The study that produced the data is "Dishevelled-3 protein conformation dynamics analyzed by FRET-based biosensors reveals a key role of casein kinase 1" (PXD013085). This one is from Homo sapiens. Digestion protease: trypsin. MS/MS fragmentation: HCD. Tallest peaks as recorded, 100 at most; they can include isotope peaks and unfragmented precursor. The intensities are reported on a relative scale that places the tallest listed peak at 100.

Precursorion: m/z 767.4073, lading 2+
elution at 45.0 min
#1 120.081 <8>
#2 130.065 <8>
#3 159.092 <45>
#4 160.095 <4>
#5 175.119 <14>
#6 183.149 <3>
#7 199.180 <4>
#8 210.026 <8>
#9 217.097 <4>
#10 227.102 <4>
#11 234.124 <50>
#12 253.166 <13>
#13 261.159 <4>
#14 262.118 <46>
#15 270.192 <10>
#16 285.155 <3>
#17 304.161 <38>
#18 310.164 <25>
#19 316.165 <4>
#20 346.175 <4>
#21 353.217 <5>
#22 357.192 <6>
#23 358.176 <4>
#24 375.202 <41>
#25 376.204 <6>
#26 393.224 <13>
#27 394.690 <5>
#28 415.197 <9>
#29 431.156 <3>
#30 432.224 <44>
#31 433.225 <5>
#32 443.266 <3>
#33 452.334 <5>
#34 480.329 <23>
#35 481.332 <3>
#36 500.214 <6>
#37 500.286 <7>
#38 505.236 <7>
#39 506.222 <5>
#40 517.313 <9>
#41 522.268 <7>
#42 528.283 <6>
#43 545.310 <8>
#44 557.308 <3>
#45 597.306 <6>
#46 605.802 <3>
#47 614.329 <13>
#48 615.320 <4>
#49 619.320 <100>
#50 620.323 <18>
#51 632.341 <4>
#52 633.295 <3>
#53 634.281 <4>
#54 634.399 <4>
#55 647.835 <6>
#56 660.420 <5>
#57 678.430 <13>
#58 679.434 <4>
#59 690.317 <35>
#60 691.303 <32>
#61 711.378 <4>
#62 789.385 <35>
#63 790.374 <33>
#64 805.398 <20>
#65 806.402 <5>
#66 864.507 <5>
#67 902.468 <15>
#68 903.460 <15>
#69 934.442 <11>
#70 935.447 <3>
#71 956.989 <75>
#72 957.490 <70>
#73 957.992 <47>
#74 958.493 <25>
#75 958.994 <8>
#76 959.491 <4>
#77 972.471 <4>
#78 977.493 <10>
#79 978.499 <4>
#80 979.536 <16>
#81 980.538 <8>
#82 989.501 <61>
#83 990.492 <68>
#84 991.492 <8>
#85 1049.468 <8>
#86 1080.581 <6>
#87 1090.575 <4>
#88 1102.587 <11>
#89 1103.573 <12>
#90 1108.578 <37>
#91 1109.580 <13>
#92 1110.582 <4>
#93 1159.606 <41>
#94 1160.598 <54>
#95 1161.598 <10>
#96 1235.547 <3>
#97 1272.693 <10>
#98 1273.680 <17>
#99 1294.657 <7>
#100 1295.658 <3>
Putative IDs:
- NFLGISIVGQSNER, 99%
Mods: none
Chemical formula: C66H108N20O22
Calculated mass: 1532.7947 Da
Precursor mass error: +3.5 ppm
Explained intensity: 34%
Neutral mass: 1532.800 Da
Assigned peaks: 175.12 -> y1; 304.16 -> y2; 505.24 -> y4; 633.30 -> y5; 690.32 -> y6; 789.39 -> y7; 902.47 -> y8; 989.50 -> y9; 1102.59 -> y10; 1159.61 -> y11; 1272.69 -> y12; 262.12 -> b2; 375.20 -> b3; 432.22 -> b4; 545.31 -> b5; 632.34 -> b6; 972.47 -> y9-17; 357.19 -> b3-18; 358.18 -> b3-17; 415.20 -> b4-17; 528.28 -> b5-17; 614.33 -> b6-18; 234.12 -> a2; 517.31 -> a5; 285.16 -> int. VGQ; 120.08 -> imm. F; 376.20 -> b3 13C; 433.23 -> b4 13C